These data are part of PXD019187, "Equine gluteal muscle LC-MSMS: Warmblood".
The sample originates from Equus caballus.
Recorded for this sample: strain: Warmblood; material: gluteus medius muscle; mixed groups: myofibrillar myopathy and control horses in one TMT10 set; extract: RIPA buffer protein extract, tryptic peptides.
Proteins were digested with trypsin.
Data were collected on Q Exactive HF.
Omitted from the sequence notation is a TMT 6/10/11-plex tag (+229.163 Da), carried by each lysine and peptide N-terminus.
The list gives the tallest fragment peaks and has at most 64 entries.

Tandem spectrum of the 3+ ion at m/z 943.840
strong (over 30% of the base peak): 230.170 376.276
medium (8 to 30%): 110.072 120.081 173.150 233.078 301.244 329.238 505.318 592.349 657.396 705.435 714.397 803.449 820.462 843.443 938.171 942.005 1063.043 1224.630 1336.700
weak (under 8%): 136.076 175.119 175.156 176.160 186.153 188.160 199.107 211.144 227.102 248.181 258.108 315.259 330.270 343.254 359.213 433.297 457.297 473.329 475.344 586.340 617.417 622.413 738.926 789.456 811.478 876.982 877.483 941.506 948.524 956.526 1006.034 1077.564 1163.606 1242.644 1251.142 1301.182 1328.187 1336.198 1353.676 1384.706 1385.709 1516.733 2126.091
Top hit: VQEQELKYEFEQDLSEK
ID confidence: 0.99
Modifications: only the fixed ones
Formula: C118[13C]12H204N25[15N]3O41
Theoretical neutral mass: 2828.5052 Da
Explained intensity: 68%
Bond coverage: 16 of 16
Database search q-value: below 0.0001
Measured neutral mass: 2828.498 Da
Fragment matches: 230.17 [whole tag], 376.28 [y1+], 329.24 [b1+], 705.44 [y4+], 592.35 [y3+], 803.45 [b9++], 301.24 [a1+], 657.40 [b7++], 1063.04 [b13++], 938.17 [precursor-NH3+++], 1224.63 [y8+], 820.46 [y5+], 942.01 [b11++ M+1], 843.44 [b5+], 505.32 [y2+], 120.08 [Imm-F], 714.40 [b4+], 457.30 [b2+], 1516.73 [y10+], 941.51 [b11++], 586.34 [b3+], 1077.56 [y7+], 877.48 [b10++ M+1], 948.52 [y6+], 956.53 [b6+], 136.08 [Imm-Y], 1251.14 [y16++], 1353.68 [y9+], 738.93 [b8++], 258.11 [int. QE], 876.98 [b10++]